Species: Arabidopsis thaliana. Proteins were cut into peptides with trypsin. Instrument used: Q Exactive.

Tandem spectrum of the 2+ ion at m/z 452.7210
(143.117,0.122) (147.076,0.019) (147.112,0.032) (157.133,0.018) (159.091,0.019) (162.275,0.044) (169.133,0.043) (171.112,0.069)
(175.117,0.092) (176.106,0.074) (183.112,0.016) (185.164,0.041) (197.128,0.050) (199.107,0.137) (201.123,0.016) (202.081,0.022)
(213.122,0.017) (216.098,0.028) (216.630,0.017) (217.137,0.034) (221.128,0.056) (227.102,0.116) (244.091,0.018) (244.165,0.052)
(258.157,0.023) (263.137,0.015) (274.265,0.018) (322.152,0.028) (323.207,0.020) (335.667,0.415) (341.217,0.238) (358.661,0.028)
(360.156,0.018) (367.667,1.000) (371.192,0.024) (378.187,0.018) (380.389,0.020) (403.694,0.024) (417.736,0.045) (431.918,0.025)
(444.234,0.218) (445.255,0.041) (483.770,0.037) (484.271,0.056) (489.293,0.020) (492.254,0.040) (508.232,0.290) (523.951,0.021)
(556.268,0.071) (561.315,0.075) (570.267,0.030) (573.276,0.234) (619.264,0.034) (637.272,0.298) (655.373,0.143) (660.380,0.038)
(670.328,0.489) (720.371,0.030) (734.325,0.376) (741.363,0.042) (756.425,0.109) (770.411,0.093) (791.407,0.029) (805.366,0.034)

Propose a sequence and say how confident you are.
VAPEWM(ox)R (0.99)

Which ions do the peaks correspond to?
367.67: y5(2+)
670.33: y5-CH4SO
335.67: y5-CH4SO(2+)
734.33: y5
637.27: y4
508.23: y3
573.28: y4-CH4SO
444.23: y3-CH4SO
199.11: PE-CO internal
143.12: a2
227.10: PE internal
175.12: y1
171.11: b2
741.36: y6-CH4SO
805.37: y6
619.26: y4-H2O
358.66: y5-H2O(2+)
322.15: y2
258.16: y2-CH4SO
159.09: immonium W